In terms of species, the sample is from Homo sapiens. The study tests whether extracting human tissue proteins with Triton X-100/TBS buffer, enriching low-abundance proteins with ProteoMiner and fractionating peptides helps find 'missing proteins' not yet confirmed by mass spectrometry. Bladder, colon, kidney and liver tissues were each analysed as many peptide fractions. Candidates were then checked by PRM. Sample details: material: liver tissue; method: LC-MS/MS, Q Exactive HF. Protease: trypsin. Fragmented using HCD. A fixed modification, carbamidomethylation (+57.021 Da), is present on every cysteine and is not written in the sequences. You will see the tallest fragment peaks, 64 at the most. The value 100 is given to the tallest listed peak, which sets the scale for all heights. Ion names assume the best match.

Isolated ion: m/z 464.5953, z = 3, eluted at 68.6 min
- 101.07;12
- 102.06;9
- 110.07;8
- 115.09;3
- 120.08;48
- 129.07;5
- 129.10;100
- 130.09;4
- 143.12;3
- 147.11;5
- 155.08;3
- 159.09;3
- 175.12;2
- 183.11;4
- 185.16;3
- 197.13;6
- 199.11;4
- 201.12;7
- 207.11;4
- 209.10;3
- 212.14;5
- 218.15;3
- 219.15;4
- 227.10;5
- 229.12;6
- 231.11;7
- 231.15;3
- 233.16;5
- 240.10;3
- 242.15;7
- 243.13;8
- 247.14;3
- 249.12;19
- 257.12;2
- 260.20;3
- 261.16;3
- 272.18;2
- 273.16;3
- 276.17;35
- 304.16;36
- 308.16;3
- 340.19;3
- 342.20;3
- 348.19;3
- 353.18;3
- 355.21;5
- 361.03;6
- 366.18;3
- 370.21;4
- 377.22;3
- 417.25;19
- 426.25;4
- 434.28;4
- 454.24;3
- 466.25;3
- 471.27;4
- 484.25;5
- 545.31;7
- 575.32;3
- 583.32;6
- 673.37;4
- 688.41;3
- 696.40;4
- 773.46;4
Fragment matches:
y1	147.11
y2	218.15
y3	355.21
y4	484.25
y5	583.32
y6	696.40
y1-H2O	129.10
y1-NH3	130.09
y2-NH3	201.12
a1	143.12
E immonium	102.06
H immonium	110.07
W immonium	159.09
Interpretation: K[Acetyl]WLPELVEHAK (prob. 50%); [Acetyl]-KWLPELVEHAK (prob. 40%)
Positional isomers that this scan does not fully resolve.
Protein: Methylmalonate-semialdehyde/malonate-semialdehyde dehydrogenase [acylating], mitochondrial (ALDH6A1, Q02252) | Protein positions: 331-341 | Taxon: Homo sapiens | Precursor neutral mass: 1390.764 Da